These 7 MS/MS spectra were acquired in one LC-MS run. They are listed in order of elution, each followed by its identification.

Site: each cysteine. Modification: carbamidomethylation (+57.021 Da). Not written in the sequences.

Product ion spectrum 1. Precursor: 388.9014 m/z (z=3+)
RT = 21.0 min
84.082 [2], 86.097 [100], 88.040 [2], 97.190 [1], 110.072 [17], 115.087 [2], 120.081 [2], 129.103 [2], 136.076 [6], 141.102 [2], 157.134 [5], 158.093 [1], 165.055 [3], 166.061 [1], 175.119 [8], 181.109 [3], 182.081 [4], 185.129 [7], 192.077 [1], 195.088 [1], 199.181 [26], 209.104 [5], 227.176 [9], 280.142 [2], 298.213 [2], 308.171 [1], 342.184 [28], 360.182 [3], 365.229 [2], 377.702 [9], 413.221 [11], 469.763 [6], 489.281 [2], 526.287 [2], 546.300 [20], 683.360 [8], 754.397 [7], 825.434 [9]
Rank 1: ILIAAHGNSLR (confidence 90%); alternatively IIIAAHGNSLR (confidence 5%)
Molecular formula: C51H89N17O14 | Calculated monoisotopic mass: 1163.6775 Da | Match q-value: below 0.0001 | Neutral mass: 1163.682 Da | Order taken from the database: N8-L10
Matched peaks under the best match: 175.119 is y1, 489.281 is y4, 546.300 is y5, 683.360 is y6, 342.184 is y6^2+, 754.397 is y7, 377.702 is y7^2+, 825.434 is y8, 413.221 is y8^2+, 469.763 is y9^2+, 227.176 is b2, 158.093 is y1-17, 199.181 is a2, 157.134 is int. IA-28, 181.109 is int. AH-28, 185.129 is int. IA, 195.088 is int. HG, 209.104 is int. AH, 280.142 is int. AAH, 298.213 is int. LIA, 86.097 is L/I immonium, 110.072 is H immonium

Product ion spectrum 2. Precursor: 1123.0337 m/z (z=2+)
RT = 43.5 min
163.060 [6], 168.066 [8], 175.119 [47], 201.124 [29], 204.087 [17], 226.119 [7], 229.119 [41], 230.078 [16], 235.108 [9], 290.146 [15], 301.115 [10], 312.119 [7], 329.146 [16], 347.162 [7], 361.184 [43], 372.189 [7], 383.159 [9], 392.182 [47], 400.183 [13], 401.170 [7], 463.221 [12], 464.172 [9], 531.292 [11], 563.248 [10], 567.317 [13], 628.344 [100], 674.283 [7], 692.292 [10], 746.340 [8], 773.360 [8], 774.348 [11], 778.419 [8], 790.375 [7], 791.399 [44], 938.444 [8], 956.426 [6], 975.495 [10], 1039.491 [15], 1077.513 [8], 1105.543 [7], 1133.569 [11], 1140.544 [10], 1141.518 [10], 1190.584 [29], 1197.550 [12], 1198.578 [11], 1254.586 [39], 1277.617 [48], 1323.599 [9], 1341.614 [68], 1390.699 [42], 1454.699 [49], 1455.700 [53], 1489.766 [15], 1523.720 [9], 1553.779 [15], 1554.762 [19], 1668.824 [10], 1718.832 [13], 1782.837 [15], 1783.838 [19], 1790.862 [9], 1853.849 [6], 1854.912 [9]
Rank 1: DLYANNVLSGGTTM(+15.99)YPGIADR as its M+1 isotope (confidence 90%)
Molecular formula: C96H150N26O34S | Calculated monoisotopic mass: 2243.0528 Da | Neutral mass: 2244.053 Da (M+1 peak) | Order taken from the database: D1-L2, G17-I18
Matched peaks: 175.119 is y1, 290.146 is y2, 361.184 is y3, 531.292 is y5, 628.344 is y6, 791.399 is y7, 938.444 is y8, 1039.491 is y9, 1140.544 is y10, 1197.550 is y11, 1254.586 is y12, 1341.614 is y13, 1454.699 is y14, 1553.779 is y15, 229.119 is b2, 392.182 is b3, 463.221 is b4, 790.375 is b7, 975.495 is y9-64, 1133.569 is y11-64, 1190.584 is y12-64, 1277.617 is y13-64, 1323.599 is y13-18, 1390.699 is y14-64, 1489.766 is y15-64, 674.283 is b6-17, 201.124 is a2, 235.108 is int. YA, 1455.700 is y14 iso1

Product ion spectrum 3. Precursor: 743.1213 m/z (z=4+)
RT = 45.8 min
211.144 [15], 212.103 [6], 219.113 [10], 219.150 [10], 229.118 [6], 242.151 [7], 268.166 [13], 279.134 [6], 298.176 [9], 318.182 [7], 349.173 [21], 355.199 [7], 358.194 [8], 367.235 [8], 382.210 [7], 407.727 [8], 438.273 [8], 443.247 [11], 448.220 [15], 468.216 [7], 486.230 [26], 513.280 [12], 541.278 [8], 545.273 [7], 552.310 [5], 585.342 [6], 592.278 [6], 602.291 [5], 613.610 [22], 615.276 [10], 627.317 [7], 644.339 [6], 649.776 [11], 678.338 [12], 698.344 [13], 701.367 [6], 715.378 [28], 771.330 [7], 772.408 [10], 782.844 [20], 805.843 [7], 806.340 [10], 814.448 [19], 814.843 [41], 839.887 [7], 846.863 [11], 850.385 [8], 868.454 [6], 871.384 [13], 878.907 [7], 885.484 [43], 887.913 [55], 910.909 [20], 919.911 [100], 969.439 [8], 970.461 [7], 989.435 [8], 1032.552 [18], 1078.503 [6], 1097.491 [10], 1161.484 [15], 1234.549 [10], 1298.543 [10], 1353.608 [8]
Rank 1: IGYNPVAVAFVPISGWHGDNM(+15.99)LEHSDK (confidence 99%)
Molecular formula: C134H197N35O40S | Calculated monoisotopic mass: 2968.4178 Da | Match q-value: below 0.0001 | Neutral mass: 2968.456 Da | Order taken from the database: I1-N4, G15-W16, G18-D19, N20-L22, S25-K27
Matched peaks: 349.173 is y3, 486.230 is y4, 615.276 is y5, 989.435 is y8, 1161.484 is y10, 1298.543 is y11, 649.776 is y11^2+, 771.330 is y13^2+, 814.843 is y14^2+, 871.384 is y15^2+, 919.911 is y16^2+, 613.610 is y16^3+, 969.439 is y17^2+, 1078.503 is y19^2+, 448.220 is b4, 545.273 is b5, 644.339 is b6, 715.378 is b7, 814.448 is b8, 885.484 is b9, 1032.552 is b10, 468.216 is y4-18, 1097.491 is y10-64, 1234.549 is y11-64, 782.844 is y14-64^2+, 805.843 is y14-18^2+, 887.913 is y16-64^2+, 910.909 is y16-18^2+, 627.317 is b6-17, 868.454 is b9-17, 211.144 is int. PI, 212.103 is int. NP, 219.113 is int. AF, 242.151 is int. AVA, 268.166 is int. PVA, 298.176 is int. PIS, 318.182 is int. VAF, 355.199 is int. PISG, 367.235 is int. PVAV, 382.210 is int. NPVA, 438.273 is int. PVAVA, 541.278 is int. PISGW, 585.342 is int. PVAVAF, 678.338 is int. PISGWH, 806.340 is y14-18^2+ iso1

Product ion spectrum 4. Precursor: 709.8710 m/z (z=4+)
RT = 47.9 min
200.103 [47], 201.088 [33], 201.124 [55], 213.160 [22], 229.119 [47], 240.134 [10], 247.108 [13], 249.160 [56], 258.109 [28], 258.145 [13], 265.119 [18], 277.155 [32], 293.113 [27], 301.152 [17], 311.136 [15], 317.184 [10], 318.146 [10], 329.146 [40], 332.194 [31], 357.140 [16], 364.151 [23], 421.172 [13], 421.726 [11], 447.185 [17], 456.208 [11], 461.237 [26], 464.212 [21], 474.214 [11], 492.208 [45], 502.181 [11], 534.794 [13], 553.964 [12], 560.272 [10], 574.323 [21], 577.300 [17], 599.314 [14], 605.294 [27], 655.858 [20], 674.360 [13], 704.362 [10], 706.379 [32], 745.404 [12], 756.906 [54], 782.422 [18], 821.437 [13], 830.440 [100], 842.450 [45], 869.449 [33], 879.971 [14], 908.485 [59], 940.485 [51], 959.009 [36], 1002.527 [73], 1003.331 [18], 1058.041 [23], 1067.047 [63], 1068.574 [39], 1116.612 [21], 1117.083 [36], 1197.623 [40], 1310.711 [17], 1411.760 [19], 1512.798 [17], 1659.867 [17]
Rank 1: AGAEYIVESTGVFTTIEKASAHLEGGAK (confidence 99%)
Molecular formula: C125H198N32O43 | Calculated monoisotopic mass: 2835.4291 Da | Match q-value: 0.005 | Source protein: Glyceraldehyde-3-phosphate dehydrogenase (H8YU84) | Neutral mass: 2835.455 Da | Order taken from the database: A1-A3, A21-H22, G25-K28
Matched peaks: 332.194 is y4, 461.237 is y5, 574.323 is y6, 782.422 is y8, 869.449 is y9, 940.485 is y10, 1068.574 is y11, 534.794 is y11^2+, 1197.623 is y12, 599.314 is y12^2+, 1310.711 is y13, 655.858 is y13^2+, 1411.760 is y14, 706.379 is y14^2+, 1512.798 is y15, 756.906 is y15^2+, 1659.867 is y16, 830.440 is y16^2+, 553.964 is y16^3+, 879.971 is y17^2+, 908.485 is y18^2+, 959.009 is y19^2+, 1002.527 is y20^2+, 1067.047 is y21^2+, 200.103 is b3, 329.146 is b4, 492.208 is b5, 605.294 is b6, 704.362 is b7, 201.124 is y2-17, 258.145 is y3-17, 821.437 is y16-18^2+, 1058.041 is y21-18^2+, 311.136 is b4-18, 301.152 is a4, 464.212 is a5, 577.300 is a6, 201.088 is int. AE, 213.160 is int. IV, 229.119 is int. VE, 249.160 is int. YI-28, 258.109 is int. GAE, 265.119 is int. EY-28, 277.155 is int. YI, 293.113 is int. EY, 364.151 is int. AEY, 421.172 is int. GAEY

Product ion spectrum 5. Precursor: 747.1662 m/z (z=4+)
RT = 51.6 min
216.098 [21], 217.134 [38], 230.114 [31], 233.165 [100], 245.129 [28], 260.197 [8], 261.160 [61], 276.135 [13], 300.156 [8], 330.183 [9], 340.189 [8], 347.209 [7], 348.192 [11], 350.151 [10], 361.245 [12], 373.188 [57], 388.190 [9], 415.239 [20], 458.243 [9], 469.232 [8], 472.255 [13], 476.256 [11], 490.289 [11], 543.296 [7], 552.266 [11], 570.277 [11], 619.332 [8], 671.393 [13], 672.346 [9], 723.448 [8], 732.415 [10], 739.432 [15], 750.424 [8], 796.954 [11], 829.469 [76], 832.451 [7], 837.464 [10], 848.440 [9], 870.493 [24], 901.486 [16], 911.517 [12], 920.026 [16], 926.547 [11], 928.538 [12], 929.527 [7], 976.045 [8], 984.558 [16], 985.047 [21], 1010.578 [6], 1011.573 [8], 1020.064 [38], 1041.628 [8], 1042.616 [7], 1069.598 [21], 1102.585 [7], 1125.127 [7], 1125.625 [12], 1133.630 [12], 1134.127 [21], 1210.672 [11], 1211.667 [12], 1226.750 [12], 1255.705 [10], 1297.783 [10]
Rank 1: FLSQPFQVAEVFTGHAGKLVPLEETIK (confidence 99%)
Molecular formula: C140H217N33O39 | Calculated monoisotopic mass: 2984.6011 Da | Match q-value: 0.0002 | Source protein: ATP synthase subunit beta (HERILL_LOCUS16256, A0A7R8V6Y5) | Neutral mass: 2984.636 Da | Order taken from the database: F1-L2, P5-F6, T13-H15, G17-K18, I26-K27
Matched peaks: 260.197 is y2, 361.245 is y3, 490.289 is y4, 619.332 is y5, 732.415 is y6, 829.469 is y7, 415.239 is y7^2+, 928.538 is y8, 1041.628 is y9, 1226.750 is y11, 1297.783 is y12, 796.954 is y15^2+, 870.493 is y16^2+, 920.026 is y17^2+, 984.558 is y18^2+, 1020.064 is y19^2+, 1069.598 is y20^2+, 1133.630 is y21^2+, 1255.705 is y23^2+, 837.464 is y23^3+, 261.160 is b2, 348.192 is b3, 476.256 is b4, 848.440 is b7, 911.517 is y8-17, 976.045 is y18-17^2+, 1125.127 is y21-17^2+, 330.183 is b3-18, 458.243 is b4-18, 233.165 is a2, 216.098 is int. SQ, 217.134 is int. PF-28, 245.129 is int. PF, 276.135 is int. FQ, 300.156 is int. VAE, 340.189 is int. PLE, 373.188 is int. QPF, 469.232 is int. PLEE, 472.255 is int. PFQV, 543.296 is int. PFQVA, 570.277 is int. PLEET, 1125.625 is y21-17^2+ iso1, 1134.127 is y21^2+ iso1

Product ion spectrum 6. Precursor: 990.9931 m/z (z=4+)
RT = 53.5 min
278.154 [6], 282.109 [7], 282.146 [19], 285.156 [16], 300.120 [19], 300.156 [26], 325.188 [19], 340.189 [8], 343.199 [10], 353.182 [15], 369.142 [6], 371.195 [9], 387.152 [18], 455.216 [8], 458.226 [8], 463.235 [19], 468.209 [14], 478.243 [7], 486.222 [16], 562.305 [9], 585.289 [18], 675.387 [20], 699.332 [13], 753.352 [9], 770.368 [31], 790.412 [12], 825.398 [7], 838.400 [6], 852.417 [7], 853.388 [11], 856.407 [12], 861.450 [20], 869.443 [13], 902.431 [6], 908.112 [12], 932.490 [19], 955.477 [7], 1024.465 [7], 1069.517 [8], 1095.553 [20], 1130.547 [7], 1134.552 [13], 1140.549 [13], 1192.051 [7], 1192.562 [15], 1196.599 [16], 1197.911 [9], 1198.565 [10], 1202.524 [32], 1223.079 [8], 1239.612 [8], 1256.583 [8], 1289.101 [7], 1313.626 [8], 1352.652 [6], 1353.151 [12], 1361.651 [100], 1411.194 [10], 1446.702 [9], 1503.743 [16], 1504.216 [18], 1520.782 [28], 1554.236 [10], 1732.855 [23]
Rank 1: ELGAPSDSVVNAVPLEDFGGHHPDPNLTYAADLVNAMK (confidence 99%)
Molecular formula: C174H266N46O58S | Calculated monoisotopic mass: 3959.9000 Da | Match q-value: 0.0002 | Source protein: phosphoglucomutase (alpha-D-glucose-1,6-bisphosphate-dependent) (C0KJJ8) | Neutral mass: 3959.943 Da | Order taken from the database: E1-G3, P5-V9, P14-L15, F18-H22, P23-D24, P25-L27, N35-A36, M37-K38
Matched peaks: 278.154 is y2, 463.235 is y4, 562.305 is y5, 675.387 is y6, 790.412 is y7, 861.450 is y8, 932.490 is y9, 1095.553 is y10, 1196.599 is y11, 1520.782 is y14, 1732.855 is y16, 1134.552 is y21^2+, 1192.051 is y22^2+, 1256.583 is y23^2+, 1361.651 is y25^2+, 908.112 is y25^3+, 1411.194 is y26^2+, 1446.702 is y27^2+, 1503.743 is y28^2+, 300.156 is b3, 371.195 is b4, 856.407 is b9, 955.477 is b10, 1069.517 is b11, 1140.549 is b12, 1239.612 is b13, 1352.652 is y25-18^2+, 1353.151 is y25-17^2+, 282.146 is b3-18, 353.182 is b4-18, 838.400 is b9-18, 343.199 is a4, 282.109 is int. PSD-18, 285.156 is int. VNA, 300.120 is int. PSD, 325.188 is int. PNL, 340.189 is int. PLE, 387.152 is int. PSDS, 455.216 is int. PLED, 486.222 is int. PSDSV, 585.289 is int. PSDSVV, 1192.562 is y22^2+ iso1

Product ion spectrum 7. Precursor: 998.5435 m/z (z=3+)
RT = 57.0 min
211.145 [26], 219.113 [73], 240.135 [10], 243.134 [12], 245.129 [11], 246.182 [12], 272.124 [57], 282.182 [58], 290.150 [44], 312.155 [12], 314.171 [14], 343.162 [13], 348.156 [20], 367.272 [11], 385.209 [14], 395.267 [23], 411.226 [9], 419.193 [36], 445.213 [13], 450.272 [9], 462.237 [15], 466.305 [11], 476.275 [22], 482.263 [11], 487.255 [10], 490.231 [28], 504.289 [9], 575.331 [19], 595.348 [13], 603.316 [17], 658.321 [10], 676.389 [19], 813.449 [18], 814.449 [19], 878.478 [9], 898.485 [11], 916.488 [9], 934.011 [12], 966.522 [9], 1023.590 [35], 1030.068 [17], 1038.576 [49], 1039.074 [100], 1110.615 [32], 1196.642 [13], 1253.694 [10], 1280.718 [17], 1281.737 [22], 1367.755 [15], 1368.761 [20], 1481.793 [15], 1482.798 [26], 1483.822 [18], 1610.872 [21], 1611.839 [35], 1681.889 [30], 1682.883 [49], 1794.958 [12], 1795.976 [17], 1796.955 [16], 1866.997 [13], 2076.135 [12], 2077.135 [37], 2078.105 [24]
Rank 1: AFAEALESVPLALAENSGLSPIHTVTEVK (confidence 99%)
Molecular formula: C134H217N33O44 | Calculated monoisotopic mass: 2992.5757 Da | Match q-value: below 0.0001 | Source protein: T-complex protein 1 subunit epsilon (tcp1-epsilon, V5RDW2) | Neutral mass: 2992.609 Da | Order taken from the database: A1-F2, E7-V9, P10-A12, A14-E15, G18-L19, P21-I22, T24-V25, T26-E27, V28-K29
Matched peaks: 246.182 is y2, 476.275 is y4, 676.389 is y6, 813.449 is y7, 1023.590 is y9, 1110.615 is y10, 1280.718 is y12, 1367.755 is y13, 1481.793 is y14, 1681.889 is y16, 1794.958 is y17, 2076.135 is y20, 1038.576 is y20^2+, 219.113 is b2, 290.150 is b3, 419.193 is b4, 490.231 is b5, 603.316 is b6, 1030.068 is y20-17^2+, 462.237 is a5, 272.124 is int. AEA, 282.182 is int. PLA, 314.171 is int. EAL, 348.156 is int. FAE, 385.209 is int. AEAL, 395.267 is int. PLAL, 466.305 is int. PLALA, 595.348 is int. PLALAE, 1039.074 is y20^2+ iso1, 1368.761 is y13 iso1, 1482.798 is y14 iso1, 1682.883 is y16 iso1, 1795.976 is y17 iso1

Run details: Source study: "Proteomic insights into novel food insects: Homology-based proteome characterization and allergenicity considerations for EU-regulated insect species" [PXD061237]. Six edible insect species were profiled by nanoflow LC-MS/MS to build homology-based protein databases and detect allergens. The design compares species rather than treatments. The proteins were cleaved with trypsin. The mass spectrometer used for acquisition was Q Exactive HF.